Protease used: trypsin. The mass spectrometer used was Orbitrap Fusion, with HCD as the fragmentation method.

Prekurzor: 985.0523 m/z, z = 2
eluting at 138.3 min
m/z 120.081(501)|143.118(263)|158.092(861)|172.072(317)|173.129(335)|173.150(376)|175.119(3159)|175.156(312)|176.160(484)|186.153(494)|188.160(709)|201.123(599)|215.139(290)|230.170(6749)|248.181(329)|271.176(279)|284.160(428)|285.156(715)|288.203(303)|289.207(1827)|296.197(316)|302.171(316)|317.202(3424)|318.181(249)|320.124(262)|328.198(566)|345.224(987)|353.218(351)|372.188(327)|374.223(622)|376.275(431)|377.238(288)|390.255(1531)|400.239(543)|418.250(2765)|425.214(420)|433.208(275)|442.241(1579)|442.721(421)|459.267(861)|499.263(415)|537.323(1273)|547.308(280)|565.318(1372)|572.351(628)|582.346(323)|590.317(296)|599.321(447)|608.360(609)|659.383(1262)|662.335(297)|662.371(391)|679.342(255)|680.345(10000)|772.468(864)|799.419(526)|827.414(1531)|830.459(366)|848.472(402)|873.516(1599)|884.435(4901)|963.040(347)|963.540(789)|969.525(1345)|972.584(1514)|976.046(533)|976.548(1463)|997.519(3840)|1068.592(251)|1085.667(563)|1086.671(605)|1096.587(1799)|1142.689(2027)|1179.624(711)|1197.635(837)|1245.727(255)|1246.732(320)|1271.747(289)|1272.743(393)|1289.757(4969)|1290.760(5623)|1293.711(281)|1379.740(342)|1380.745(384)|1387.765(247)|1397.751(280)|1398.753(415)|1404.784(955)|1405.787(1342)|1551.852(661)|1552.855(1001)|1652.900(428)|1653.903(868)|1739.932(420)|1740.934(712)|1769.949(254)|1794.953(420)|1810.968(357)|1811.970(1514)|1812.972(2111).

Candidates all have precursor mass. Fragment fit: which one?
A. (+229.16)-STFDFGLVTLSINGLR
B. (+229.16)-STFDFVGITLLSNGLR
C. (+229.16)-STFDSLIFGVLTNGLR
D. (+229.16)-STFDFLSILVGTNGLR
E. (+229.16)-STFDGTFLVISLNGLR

(A)

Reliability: 0.99
Peak annotations: 175.119 y1, 288.203 y2, 345.224 y3, 459.267 y4, 572.351 y5, 659.383 y6, 772.468 y7, 873.516 y8, 972.584 y9, 1085.667 y10, 1142.689 y11, 1289.757 y12, 1404.784 y13, 1551.852 y14, 1652.900 y15, 317.202 b1, 418.250 b2, 565.318 b3, 680.345 b4, 827.414 b5, 884.435 b6, 997.519 b7, 1096.587 b8, 1197.635 b9, 1397.751 b11, 158.092 y1-17, 271.176 y2-17, 328.198 y3-17, 442.241 y4-17, 1271.747 y12-18, 1387.765 y13-17, 400.239 b2-18, 547.308 b3-18, 662.335 b4-18, 1179.624 b9-18, 1379.740 b11-18, 289.207 a1, 390.255 a2, 537.323 a3, 799.419 a5, 969.525 a7, 1068.592 a8, 976.046 parent-18^2, 172.072 internal-NG, 173.129 internal-VT-28, 201.123 internal-VT, 215.139 internal-TL, 284.160 internal-TLS-18, 285.156 internal-ING, 302.171 internal-TLS, 318.181 internal-FGL, 320.124 internal-DFG, 372.188 internal-SING, 433.208 internal-DFGL, 120.081 imm F, 230.170 intact tag, 1086.671 y10 13C, 1272.743 y12-18 13C, 1290.760 y12 13C, 1380.745 b11-18 13C, 1398.753 b11 13C, 1405.787 y13 13C, 1552.855 y14 13C